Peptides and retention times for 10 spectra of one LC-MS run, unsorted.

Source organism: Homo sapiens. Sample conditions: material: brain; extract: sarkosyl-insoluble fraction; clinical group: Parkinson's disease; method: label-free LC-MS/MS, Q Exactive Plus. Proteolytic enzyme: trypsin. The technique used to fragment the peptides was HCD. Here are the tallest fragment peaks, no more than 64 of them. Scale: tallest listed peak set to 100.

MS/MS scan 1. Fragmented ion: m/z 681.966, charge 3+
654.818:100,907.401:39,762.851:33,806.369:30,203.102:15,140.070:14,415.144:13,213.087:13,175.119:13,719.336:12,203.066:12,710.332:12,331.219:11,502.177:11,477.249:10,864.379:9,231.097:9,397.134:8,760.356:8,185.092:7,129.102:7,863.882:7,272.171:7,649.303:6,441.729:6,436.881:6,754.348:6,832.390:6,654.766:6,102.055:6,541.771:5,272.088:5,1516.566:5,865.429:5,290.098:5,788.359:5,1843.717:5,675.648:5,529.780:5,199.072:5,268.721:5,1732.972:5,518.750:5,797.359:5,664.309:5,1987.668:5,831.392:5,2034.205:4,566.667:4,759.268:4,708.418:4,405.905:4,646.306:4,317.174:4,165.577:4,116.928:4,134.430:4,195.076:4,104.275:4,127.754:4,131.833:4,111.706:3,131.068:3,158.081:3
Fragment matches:
y1	175.119
y2	331.219
y7^2+	441.729
y8^2+	477.249
y9^2+	541.771
y11^2+	654.818
y12^2+	719.336
y13^2+	762.851
y14^2+	806.369
y15^2+	863.882
y16^2+	907.401
b2	231.097
y7-NH3	865.429
y11-NH3^2+	646.306
y12-H2O^2+	710.332
y13-NH3^2+	754.348
y14-H2O^2+	797.359
b2-H2O	213.087
b4-H2O	415.144
b5-H2O	502.177
a1	102.055
a2	203.102
internal SD	203.066
internal SDS-H2O	272.088
internal SDS	290.098
y15^2+ 13C	864.379
Proposed peptides:
#1 ETSDSSEPEEAPHTTDRR, 99%
RT: 13.8 min

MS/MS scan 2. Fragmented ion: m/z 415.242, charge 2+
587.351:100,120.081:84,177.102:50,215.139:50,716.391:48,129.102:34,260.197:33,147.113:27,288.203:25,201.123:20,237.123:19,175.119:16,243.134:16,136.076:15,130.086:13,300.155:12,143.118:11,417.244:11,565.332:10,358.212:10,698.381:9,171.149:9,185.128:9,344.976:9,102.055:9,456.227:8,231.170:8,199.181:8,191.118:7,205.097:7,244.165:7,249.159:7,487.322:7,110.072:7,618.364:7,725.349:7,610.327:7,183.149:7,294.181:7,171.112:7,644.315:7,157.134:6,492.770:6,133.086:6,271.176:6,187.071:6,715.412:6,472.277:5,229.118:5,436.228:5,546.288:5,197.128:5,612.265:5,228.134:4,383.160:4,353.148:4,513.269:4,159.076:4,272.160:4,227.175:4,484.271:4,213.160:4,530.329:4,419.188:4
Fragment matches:
y1	175.119
y2	288.203
y3	417.244
y4	530.329
y5	587.351
y5^2+	294.181
y6	716.391
b2	243.134
b3	300.155
y2-NH3	271.176
y6-H2O	698.381
a2	215.139
a3	272.160
Imm-E	102.055
Proposed peptides:
#1 LEGLELR, 99%
RT: 84.4 min

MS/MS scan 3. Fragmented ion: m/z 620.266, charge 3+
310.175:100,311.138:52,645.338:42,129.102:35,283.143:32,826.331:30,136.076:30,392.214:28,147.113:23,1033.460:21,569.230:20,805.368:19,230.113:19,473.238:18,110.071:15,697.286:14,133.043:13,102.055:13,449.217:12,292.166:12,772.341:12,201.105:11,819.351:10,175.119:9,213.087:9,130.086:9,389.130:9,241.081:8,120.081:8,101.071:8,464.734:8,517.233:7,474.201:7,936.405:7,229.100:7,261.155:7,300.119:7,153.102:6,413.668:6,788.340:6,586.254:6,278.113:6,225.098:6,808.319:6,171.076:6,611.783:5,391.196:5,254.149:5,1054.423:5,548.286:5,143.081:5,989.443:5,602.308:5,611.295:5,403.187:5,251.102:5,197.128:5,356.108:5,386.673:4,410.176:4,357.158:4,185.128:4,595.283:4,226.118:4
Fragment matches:
y1	147.113
y2	261.155
y4	449.217
y5	548.286
y6	645.338
y7	805.368
y7^2+	403.187
y8	936.405
y9	1033.460
y9^2+	517.233
b2	225.098
b5	569.230
b6	697.286
b7	826.331
b7^2+	413.668
b9	1054.423
y1-H2O	129.102
y1-NH3	130.086
y7-NH3	788.340
b7-H2O	808.319
internal PVG	254.149
internal C[+57.0215]PV	357.158
internal PMC[+57.0215]	389.130
Imm-Q	101.071
Imm-E	102.055
Imm-H	110.071
Imm-C(cam)	133.043
Proposed peptides:
#1 HSQTDQEPMC[+57.0215]PVGMNK, 99%
RT: 46.6 min

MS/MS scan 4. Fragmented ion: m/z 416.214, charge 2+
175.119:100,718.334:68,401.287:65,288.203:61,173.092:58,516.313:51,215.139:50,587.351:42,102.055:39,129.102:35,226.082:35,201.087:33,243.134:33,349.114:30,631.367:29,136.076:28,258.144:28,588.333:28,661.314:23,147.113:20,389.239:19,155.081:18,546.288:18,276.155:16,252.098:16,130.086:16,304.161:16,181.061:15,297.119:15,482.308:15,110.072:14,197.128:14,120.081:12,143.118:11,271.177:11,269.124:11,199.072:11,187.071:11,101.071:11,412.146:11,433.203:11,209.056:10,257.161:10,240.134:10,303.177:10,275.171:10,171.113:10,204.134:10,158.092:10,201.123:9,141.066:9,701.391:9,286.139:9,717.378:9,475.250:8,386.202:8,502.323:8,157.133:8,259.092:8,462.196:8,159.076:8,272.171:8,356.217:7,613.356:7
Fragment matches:
y1	175.119
y2	304.161
y3	433.203
y4	546.288
y5	661.314
y6	718.334
b2	171.113
b3	286.139
y1-NH3	158.092
a2	143.118
a3	258.144
Imm-E	102.055
Proposed peptides:
#1 LGDLEER, 99%
RT: 30.1 min

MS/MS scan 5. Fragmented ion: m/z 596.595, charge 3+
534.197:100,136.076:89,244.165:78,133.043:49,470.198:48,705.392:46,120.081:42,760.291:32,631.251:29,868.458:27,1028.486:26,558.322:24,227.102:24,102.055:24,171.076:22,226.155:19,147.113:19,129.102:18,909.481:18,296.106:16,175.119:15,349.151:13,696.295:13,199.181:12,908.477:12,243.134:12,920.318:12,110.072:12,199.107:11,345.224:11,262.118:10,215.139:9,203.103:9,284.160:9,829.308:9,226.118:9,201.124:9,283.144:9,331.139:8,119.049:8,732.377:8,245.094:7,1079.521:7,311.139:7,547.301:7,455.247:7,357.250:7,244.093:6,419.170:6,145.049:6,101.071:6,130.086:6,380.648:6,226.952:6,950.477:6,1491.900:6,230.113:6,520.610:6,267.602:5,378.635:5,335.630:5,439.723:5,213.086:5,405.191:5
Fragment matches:
y1	147.113
y2	244.165
y3	357.250
y5	558.322
y6	705.392
y7	868.458
y8	1028.486
b3	419.170
b4	534.197
b4^2+	267.602
b5	631.251
b6	760.291
b6^2+	380.648
b7	920.318
y1-H2O	129.102
y1-NH3	130.086
y2-H2O	226.155
b4-CH4SO	470.198
b6-CH4SO	696.295
internal PE-CO	199.107
internal SL	201.124
internal DP	213.086
internal PE	227.102
internal FN	262.118
internal YF-CO	283.144
internal YF	311.139
internal FNS-H2O	331.139
internal FNS	349.151
Imm-E	102.055
Imm-F	120.081
Imm-C(cam)	133.043
Imm-Y	136.076
Proposed peptides:
#1 RM[+15.9949]DDPEC[+57.0215]YFNSLPK, 99%
RT: 123.0 min

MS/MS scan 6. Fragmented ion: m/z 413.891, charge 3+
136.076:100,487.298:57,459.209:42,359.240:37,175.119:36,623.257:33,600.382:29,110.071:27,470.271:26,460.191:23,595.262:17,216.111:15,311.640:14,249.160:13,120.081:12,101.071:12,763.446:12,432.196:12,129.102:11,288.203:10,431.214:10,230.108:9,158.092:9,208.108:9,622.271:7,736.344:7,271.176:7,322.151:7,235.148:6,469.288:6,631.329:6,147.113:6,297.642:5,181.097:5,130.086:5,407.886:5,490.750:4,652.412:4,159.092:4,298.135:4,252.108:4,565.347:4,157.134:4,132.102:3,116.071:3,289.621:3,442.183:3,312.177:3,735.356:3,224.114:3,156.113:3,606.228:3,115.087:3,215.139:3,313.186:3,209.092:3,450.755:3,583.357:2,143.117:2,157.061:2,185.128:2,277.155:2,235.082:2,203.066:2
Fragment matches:
y1	175.119
y2	288.203
y3	359.240
y4	487.298
y5	600.382
y6	763.446
y7^2+	450.755
y1-NH3	158.092
y2-NH3	271.176
y4-H2O	469.288
y4-NH3	470.271
y5-NH3	583.357
b2-H2O	208.108
b2-NH3	209.092
b3-H2O	322.151
b4-H2O	459.209
b4-NH3	460.191
b4-H2O^2+	230.108
b5-H2O	622.271
b5-NH3	623.257
b5-H2O^2+	311.640
b6-H2O	735.356
b6-NH3	736.344
a1	101.071
p-H2O^3+	407.886
internal AL-CO	157.134
internal AL	185.128
internal NH-CO	224.114
internal YL-CO	249.160
internal NH	252.108
internal YL	277.155
internal LQA	313.186
Imm-H	110.071
Imm-Y	136.076
Proposed peptides:
#1 QPNHYLQALR, 99%
RT: 67.3 min

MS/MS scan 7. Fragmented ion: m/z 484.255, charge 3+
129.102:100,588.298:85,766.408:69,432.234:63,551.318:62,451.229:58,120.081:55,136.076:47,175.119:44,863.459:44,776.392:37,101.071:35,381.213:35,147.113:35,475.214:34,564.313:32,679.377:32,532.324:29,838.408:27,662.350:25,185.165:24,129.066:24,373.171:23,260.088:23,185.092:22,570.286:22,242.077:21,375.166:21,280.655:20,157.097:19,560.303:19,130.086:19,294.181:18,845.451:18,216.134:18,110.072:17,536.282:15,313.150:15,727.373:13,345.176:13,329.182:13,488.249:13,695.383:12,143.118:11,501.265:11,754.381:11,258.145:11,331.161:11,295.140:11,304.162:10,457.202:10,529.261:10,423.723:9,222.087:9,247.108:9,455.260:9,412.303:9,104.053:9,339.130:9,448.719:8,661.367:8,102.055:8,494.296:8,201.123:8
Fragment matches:
y1	147.113
y2	294.181
y3	381.213
y4	494.296
y5	551.318
y6	679.377
y7	766.408
y8	863.459
y8^2+	432.234
b2	216.134
b3	331.161
b5	475.214
b6	588.298
y1-H2O	129.102
y1-NH3	130.086
y6-H2O	661.367
y6-NH3	662.350
y8-H2O	845.451
y8-NH3^2+	423.723
b3-H2O	313.150
b5-H2O	457.202
b6-H2O	570.286
a6	560.303
internal PS-CO	157.097
internal PS	185.092
internal LS	201.123
internal DSG-H2O	242.077
internal SGL	258.145
internal DSG	260.088
internal DSGL	373.171
Imm-Q	101.071
Imm-F	120.081
Proposed peptides:
#1 SKDSGLPSQGLSFK, 99%
RT: 82.8 min

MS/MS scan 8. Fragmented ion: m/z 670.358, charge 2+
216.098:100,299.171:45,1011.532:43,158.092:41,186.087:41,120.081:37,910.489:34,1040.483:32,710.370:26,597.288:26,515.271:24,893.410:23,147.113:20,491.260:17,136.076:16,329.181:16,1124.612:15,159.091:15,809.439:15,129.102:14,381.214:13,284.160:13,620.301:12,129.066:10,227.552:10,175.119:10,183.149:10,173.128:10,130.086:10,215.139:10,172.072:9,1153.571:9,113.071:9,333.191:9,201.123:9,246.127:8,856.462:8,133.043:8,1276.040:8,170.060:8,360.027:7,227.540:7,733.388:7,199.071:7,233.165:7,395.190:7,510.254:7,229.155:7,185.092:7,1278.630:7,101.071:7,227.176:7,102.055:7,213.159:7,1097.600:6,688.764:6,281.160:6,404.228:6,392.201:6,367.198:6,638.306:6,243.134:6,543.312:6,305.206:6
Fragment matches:
y1	147.113
y3	381.214
y4	510.254
y5	597.288
y6	710.370
y7	809.439
y8	910.489
y9	1011.532
y10	1124.612
b2	216.098
b3	329.181
y1-H2O	129.102
y1-NH3	130.086
b2-NH3	199.071
Imm-E	102.055
Imm-F	120.081
Proposed peptides:
#1 TNLTTVLSEFSK, 99%
Probable second peptide in the scan: NALFC[+57.0215]LESAWK, charge 2, m/z 669.83; its peaks: b2 186.087, b3 299.171, y2 333.191, y3 404.228, y4 491.260, y5 620.301, y6 733.388, y8 1040.483, y9 1153.571
RT: 142.8 min

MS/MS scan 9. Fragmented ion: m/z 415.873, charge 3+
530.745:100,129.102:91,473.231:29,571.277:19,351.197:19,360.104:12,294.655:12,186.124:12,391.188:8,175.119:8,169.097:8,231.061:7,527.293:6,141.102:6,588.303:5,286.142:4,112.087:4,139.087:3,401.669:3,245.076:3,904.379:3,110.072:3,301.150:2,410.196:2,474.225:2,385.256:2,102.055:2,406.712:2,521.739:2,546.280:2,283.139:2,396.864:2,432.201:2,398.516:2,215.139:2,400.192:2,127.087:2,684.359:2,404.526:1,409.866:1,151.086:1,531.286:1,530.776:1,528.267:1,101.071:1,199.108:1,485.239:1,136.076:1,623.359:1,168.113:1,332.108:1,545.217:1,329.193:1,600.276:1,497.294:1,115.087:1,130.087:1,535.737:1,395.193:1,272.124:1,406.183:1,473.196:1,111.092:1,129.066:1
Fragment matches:
y1	175.119
y4	588.303
y4^2+	294.655
y5^2+	351.197
y7^2+	473.231
y8^2+	530.745
y9^3+	396.864
b2	186.124
b3	301.150
b5	545.217
y3-NH3	474.225
y4-NH3	571.277
y4-NH3^2+	286.142
y5-NH3	684.359
y6-H2O^2+	406.712
y8-H2O^2+	521.739
b2-H2O	168.113
b2-NH3	169.097
b3-H2O	283.139
p-H2O^3+	409.866
p-NH3^3+	410.196
internal DD	231.061
internal DE	245.076
internal DDE	360.104
Imm-E	102.055
Imm-R-NH3	112.087
Proposed peptides:
#1 GKDDEIPC[+57.0215]RR, 98%
RT: 14.5 min

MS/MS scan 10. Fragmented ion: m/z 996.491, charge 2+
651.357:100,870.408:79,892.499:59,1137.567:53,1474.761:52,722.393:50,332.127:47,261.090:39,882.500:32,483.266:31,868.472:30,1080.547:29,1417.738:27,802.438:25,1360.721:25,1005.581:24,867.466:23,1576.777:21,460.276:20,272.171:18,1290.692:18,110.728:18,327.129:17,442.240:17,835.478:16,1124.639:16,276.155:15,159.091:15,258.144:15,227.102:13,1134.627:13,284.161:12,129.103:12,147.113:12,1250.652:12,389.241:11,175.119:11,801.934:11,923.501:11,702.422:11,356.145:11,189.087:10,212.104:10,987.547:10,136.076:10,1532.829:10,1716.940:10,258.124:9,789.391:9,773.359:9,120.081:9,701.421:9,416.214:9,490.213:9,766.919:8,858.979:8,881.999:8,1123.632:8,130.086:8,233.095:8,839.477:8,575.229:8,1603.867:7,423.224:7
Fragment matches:
y1	175.119
y2	272.171
y4	483.266
y6	651.357
y7	722.393
y8	835.478
y9	892.499
y10	1005.581
y11	1134.627
y13	1360.721
y14	1417.738
y15	1474.761
b2	261.090
b3	332.127
b5	575.229
a2	233.095
internal PN	212.104
internal PE	227.102
internal AW	258.124
internal PEE	356.145
Imm-W	159.091
Proposed peptides:
#1 MEAWGGPEELGLAPAPNPR, 90%
Probable second peptide in the scan: VEGRPGASLPPLDLQALEK, charge 2, m/z 995.55; its peaks: y1 147.113, y2 276.155, y3 389.241, b4 442.240, y4 460.276, y6 701.421, b9 867.466, y10 1123.632
RT: 136.5 min